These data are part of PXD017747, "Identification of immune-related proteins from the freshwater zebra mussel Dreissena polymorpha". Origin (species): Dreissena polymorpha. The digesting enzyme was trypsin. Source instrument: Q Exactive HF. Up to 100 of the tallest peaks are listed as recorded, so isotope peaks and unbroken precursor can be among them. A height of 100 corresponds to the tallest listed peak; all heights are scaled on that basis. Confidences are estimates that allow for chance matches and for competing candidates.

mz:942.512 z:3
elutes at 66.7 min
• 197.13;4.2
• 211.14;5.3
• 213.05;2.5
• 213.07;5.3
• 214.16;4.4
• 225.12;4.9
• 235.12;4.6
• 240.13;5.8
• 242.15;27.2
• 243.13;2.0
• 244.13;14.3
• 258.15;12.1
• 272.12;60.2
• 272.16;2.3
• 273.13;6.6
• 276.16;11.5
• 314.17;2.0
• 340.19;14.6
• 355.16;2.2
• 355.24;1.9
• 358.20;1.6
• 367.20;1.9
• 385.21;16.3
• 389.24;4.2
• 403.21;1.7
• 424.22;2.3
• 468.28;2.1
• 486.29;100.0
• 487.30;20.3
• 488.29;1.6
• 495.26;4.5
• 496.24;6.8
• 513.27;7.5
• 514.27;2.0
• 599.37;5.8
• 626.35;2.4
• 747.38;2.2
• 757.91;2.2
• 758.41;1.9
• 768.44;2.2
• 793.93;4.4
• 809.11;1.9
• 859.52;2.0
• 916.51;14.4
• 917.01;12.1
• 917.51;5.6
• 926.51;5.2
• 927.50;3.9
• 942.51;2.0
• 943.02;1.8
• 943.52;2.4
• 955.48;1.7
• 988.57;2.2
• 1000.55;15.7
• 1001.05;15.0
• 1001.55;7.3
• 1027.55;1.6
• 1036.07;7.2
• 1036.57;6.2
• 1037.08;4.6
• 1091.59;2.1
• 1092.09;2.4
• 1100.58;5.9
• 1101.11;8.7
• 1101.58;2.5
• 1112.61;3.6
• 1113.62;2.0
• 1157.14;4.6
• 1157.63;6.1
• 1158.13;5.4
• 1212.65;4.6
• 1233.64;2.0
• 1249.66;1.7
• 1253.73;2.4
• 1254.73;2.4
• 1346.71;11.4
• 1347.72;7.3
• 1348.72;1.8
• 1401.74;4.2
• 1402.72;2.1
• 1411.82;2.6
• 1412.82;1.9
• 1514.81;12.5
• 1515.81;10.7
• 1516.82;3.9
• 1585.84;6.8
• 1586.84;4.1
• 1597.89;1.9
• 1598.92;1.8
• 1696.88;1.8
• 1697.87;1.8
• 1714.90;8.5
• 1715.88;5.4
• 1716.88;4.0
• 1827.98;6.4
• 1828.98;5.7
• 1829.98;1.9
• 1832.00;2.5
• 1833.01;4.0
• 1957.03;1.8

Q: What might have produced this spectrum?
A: DGVLQIEAPAPHSVSAHKEFLIPIEK
Confidence in the match: 99%
Alternatives: n/a

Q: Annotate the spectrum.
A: 211.14 internal IP | 214.16 internal LQ-CO | 225.12 internal IE-H2O | 235.12 internal PH | 240.13 internal APA | 242.15 internal LQ | 243.13 internal IE | 244.13 a3 | 258.15 y2-H2O | 272.12 b3 | 273.13 b3 isotope | 276.16 y2 | 314.17 internal IEA | 340.19 internal PIE | 355.24 internal LQI | 367.20 b4-H2O | 385.21 b4 | 389.24 y3 | 403.21 internal PAPH | 468.28 y4-H2O | 486.29 y4 | 487.30 y4 isotope | 495.26 b5-H2O | 496.24 b5-NH3 | 513.27 b5 | 514.27 b5 isotope | 599.37 y5 | 626.35 b6 | 859.52 y7 | 916.51 y16++ | 917.01 y16++ isotope | 917.51 y16++ 2nd isotope | 942.51 precursor+++ | 988.57 y8 | 1000.55 y18++ | 1001.05 y18++ isotope | 1001.55 y18++ 2nd isotope | 1027.55 y19-NH3++ | 1036.07 y19++ | 1036.57 y19++ isotope | 1100.58 y20++ | 1157.14 y21++ | 1157.63 y21++ isotope | 1158.13 y21++ 2nd isotope | 1212.65 y22-NH3++ | 1253.73 y10 | 1254.73 y10 isotope | 1411.82 y12 | 1412.82 y12 isotope | 1597.89 y14 | 1832.00 y16 | 1833.01 y16 isotope

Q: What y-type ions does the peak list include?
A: y2, y3, y4, y5, y7, y8, y10, y12, y14, y16, y18, y19, y20 and y21.

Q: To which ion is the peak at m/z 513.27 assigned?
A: The peak at m/z 513.27 is b5: the first 5 residues (DGVLQ), charge 1+.